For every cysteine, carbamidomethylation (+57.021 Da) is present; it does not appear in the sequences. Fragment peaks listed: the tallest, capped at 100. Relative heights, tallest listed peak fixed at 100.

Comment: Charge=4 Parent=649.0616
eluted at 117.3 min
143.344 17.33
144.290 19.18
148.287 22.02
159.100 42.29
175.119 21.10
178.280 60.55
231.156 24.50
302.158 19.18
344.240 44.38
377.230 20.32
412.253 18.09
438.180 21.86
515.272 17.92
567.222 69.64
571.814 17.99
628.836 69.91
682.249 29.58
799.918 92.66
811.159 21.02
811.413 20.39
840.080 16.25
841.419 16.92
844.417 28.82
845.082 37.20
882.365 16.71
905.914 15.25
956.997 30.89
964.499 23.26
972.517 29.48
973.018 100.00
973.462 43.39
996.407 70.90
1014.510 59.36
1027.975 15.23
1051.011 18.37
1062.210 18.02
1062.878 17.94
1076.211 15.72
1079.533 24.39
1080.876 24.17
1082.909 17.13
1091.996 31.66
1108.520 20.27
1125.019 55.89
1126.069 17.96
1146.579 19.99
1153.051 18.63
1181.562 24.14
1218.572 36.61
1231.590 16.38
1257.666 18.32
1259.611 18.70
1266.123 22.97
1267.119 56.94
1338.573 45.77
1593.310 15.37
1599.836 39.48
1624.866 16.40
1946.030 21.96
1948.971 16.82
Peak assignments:
y1 175.12
z1 159.10
z3 412.25
z8++ 515.27
z9++ 571.81
z10++ 628.84
z13++ 799.92
z16++ 957.00
z17++ 1014.51
c3 438.18
c4 567.22
c5 682.25
c7 882.37
c8 996.41
c11 1338.57
c18++ 1092.00
c20++ 1218.57
z10+H 1257.67
z13+H 1599.84
Potential peptides:
1) SWM[Oxidation]EDSLNRADNIFPFPERPR (prob. 98%)
Formula: C114H169N33O35S | Theoretical neutral mass: 2592.2180 Da | Precursor mass error: -0.3 ppm | Explained intensity: 41% | Bond coverage: 10 of 20 | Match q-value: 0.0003 | Taxon: Mus musculus | Precursor neutral mass: 2592.217 Da | Residues the ladder does not order: S1-M3, S6-L7, R9-D11, F14-E18, R19-P20

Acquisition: Biological source: Mus musculus. Sample conditions: material: hippocampal synaptosomes; treatment: DSSO cross-linking. Protease used: trypsin. For these measurements the instrument was LTQ Orbitrap and fragmentation was done by ETD.